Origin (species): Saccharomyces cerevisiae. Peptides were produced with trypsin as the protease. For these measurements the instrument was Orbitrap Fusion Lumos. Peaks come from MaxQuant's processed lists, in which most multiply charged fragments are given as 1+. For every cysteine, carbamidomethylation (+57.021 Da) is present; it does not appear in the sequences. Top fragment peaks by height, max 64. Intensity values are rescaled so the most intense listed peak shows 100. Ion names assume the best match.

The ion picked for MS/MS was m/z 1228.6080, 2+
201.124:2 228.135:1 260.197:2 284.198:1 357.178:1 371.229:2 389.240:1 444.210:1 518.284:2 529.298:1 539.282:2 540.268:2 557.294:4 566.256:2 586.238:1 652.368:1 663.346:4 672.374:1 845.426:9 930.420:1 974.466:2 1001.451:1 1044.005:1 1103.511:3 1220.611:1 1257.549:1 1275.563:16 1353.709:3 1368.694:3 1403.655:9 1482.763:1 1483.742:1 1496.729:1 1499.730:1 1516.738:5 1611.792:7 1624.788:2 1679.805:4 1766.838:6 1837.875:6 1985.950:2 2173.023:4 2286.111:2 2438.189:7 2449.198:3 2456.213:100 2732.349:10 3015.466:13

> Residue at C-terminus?
Lysine, i.e. K.

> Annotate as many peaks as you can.
260.197 is y2; 284.198 is b3; 371.229 is b4; 389.240 is y3; 518.284 is y4; 586.238 is PTEEE internal; 672.374 is b7-H2O; 845.426 is y7; 974.466 is y8; 1103.511 is y9; 1257.549 is y11-H2O; 1275.563 is y11; 1353.709 is b13; 1403.655 is y12; 1482.763 is b14; 1516.738 is y13; 1611.792 is b15; 1679.805 is y14; 1766.838 is y15; 1837.875 is y16; 2173.023 is y19; 2286.111 is y20; 2456.213 is prec

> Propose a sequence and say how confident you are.
GLLSTFASYLKGDEEPTEEEIK (prob. 99%)

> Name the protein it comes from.
ARF guanine-nucleotide exchange factor 2 (GEA2, P39993), residues 993 to 1014.

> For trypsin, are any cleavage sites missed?
Cleavage did not occur after K11; the total is 1.